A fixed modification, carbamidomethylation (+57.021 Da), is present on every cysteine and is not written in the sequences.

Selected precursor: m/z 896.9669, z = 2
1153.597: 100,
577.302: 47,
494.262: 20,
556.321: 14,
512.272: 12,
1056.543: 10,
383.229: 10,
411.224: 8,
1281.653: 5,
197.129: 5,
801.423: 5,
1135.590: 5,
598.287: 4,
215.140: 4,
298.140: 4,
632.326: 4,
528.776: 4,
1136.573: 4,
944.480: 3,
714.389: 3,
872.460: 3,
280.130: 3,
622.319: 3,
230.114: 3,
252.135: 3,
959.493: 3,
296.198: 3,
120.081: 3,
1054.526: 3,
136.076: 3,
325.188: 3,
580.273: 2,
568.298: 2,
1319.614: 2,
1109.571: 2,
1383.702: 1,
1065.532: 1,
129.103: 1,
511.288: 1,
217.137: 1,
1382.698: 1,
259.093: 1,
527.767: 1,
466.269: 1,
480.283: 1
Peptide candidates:
* (-17.03)-QSVLTQPPSASGTPGQRV (0.99)
Chemical formula: C76H125N23O27
Theoretical neutral mass: 1791.9115 Da
Mass error: +4.3 ppm
Observed mass: 1791.919 Da
Peak assignments: y12 1153.597, y12++ 577.302, b5-H2O 494.262, y5 556.321, b5 512.272, y11 1056.543, a4 383.229, b4 411.224, y13 1281.653, internal LT-H2O 197.129, y8 801.423, y12-H2O 1135.590, internal LT 215.140, b3 298.140, y13-H2O++ 632.326, y11++ 528.776, y7 714.389, y9 872.460, b3-H2O 280.130, b6-H2O 622.319, internal TQ 230.114, y10 959.493, y12-H2O++ 568.298, y14 M+1 1383.702, y14 1382.698

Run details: Derived from Homo sapiens. Conditions of this sample: material: stimulated saliva; extract: LysC and trypsin digest; method: nano-LC C18 reversed phase, Q Exactive HF, top12 DDA HCD. Fragmentation was carried out by HCD.